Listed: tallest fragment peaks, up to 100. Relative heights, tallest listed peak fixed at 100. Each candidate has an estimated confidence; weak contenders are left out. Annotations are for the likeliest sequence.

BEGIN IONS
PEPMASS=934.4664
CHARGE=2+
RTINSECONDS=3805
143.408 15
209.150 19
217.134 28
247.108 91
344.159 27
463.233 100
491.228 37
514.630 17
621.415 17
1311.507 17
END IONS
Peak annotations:
247.108: b2
344.159: b3
463.233: a4
491.228: b4
Best hit: [Delta:H(2)C(2)]-YGPFVADFADKLNEQK (weak)

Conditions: The analysed material came from Homo sapiens. Proteins were subjected to digestion with trypsin. The instrument used was Q Exactive HF.